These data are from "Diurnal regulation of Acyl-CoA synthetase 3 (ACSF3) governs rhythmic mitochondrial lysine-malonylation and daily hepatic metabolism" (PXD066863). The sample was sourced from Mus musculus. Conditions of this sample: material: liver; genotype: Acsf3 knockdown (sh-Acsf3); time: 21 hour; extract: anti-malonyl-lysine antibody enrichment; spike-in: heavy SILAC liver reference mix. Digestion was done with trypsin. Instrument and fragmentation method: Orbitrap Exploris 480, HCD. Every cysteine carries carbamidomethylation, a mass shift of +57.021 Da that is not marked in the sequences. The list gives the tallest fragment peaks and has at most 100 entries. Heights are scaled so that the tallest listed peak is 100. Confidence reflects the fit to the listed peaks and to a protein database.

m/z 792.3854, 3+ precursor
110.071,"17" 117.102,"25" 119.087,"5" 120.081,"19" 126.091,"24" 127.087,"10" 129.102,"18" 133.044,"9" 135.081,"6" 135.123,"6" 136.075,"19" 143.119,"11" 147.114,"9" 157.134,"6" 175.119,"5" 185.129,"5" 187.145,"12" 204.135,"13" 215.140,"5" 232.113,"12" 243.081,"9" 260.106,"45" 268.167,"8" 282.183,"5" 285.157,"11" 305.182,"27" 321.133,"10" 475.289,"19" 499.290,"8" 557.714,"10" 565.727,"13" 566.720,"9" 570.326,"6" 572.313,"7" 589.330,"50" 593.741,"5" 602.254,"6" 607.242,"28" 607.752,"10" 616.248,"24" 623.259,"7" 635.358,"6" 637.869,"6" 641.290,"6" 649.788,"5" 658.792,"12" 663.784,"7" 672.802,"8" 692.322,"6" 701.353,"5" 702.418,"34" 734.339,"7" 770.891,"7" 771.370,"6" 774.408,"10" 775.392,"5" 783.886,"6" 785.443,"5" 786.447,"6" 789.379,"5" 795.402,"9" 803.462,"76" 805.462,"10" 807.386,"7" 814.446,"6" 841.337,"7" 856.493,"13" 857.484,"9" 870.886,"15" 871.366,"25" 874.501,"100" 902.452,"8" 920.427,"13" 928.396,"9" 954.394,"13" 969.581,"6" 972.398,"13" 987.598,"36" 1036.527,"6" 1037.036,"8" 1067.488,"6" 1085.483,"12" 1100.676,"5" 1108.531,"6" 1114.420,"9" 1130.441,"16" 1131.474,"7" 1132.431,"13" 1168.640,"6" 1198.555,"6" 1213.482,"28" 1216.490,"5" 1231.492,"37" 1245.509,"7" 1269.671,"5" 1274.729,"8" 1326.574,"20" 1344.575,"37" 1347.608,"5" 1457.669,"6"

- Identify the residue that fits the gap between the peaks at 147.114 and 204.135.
  The match is glycine (G): gap 57.021, residue mass 57.021.

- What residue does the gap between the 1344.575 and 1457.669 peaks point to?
  Spacing 113.094 -> leucine or isoleucine (L/I), residue mass 113.084.

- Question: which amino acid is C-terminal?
  That is lysine (K).

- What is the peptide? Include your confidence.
  VCIDSEHSSDTLLATLNK[Malonyl]TGK - confident, 99%

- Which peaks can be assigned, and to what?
  110.071 Imm-H, 129.102 y1-H2O, 133.044 Imm-C(cam), 147.114 y1, 204.135 y2, 232.113 a2, 260.106 b2, 305.182 y3, 565.727 b10 2+, 607.242 b11-H2O 2+, 616.248 b11 2+, 663.784 b12-H2O 2+, 672.802 b12 2+, 920.427 b17-NH3 2+, 928.396 b8, 1130.441 b10, 1213.482 b11-H2O, 1231.492 b11, 1326.574 b12-H2O, 1344.575 b12, 1457.669 b13

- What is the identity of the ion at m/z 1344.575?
  m/z 1344.575 is identified as b12, representing the first 12 residues (VCIDSEHSSDTL), charge 1+.

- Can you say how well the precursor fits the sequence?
  Calculated m/z: 792.3847; error: +0.9 ppm.